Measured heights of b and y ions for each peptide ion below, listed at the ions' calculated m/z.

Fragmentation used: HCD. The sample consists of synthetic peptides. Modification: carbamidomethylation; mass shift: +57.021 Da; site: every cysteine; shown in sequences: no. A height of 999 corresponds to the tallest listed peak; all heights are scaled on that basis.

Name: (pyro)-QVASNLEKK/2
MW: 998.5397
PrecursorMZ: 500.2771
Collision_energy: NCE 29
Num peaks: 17
147.113 330 y1
211.108 140 b2
275.208 719 y2
282.145 360 b3
316.192 40 y5++
359.708 500 y6++
369.177 150 b4
395.227 999 y7++
404.250 230 y3
444.761 50 y8++
483.220 180 b5
517.334 310 y4
596.304 350 b6
631.377 360 y5
718.409 480 y6
725.346 50 b7
789.446 320 y7

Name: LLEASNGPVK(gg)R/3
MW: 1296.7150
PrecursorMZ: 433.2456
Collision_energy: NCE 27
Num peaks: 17
175.119 509 y1
227.175 599 b2
307.193 350 y4++
335.703 160 y5++
356.218 100 b3
392.725 100 y6++
417.257 500 y2
436.241 210 y7++
471.759 220 y8++
516.325 300 y3
536.281 420 y9++
592.823 440 y10++
613.378 949 y4
670.399 999 y5
784.442 340 y6
871.474 360 y7
942.512 190 y8

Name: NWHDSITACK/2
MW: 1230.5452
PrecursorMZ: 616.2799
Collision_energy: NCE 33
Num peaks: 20
147.113 210 y1
301.130 90 b2
307.143 519 y2
378.181 200 y3
427.693 10 b7++
438.188 190 b3
463.212 10 b8++
466.219 999 y8++
479.228 260 y4
553.215 90 b4
559.258 140 y9++
592.312 70 y5
640.247 80 b5
679.344 300 y6
753.331 60 b6
794.371 569 y7
854.379 50 b7
925.416 50 b8
931.430 639 y8
1085.447 20 b9

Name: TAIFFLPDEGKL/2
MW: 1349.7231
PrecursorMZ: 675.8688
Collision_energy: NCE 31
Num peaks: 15
173.092 629 b2
260.197 40 y2
286.176 480 b3
317.218 90 y3
386.216 10 y7++
433.245 110 b4
446.261 140 y4
561.288 40 y5
580.313 70 b5
658.341 999 y6
693.397 20 b6
771.425 370 y7
918.493 400 y8
1065.562 450 y9
1178.646 70 y10

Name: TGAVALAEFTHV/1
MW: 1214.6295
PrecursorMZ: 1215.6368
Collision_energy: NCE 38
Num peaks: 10
159.076 230 b2
230.114 619 b3
255.145 999 y2
329.182 280 b4
356.193 240 y3
400.219 360 b5
503.261 100 y4
513.303 100 b6
584.340 70 b7
703.341 60 y6

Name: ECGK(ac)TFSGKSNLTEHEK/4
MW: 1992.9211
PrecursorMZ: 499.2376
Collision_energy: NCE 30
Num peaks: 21
147.113 190 y1
207.111 20 y3++
276.155 70 y2
290.081 40 b2
322.156 20 y5++
410.542 50 y11+++
413.214 100 y3
459.565 30 y12+++
517.208 30 b4
542.257 130 y4
543.283 120 y9++
549.949 40 y14+++
568.957 30 y15+++
571.794 200 y10++
615.310 999 y11++
643.305 230 y5
688.844 360 y12++
739.368 350 y13++
756.389 40 y6
870.432 30 y7
957.464 130 y8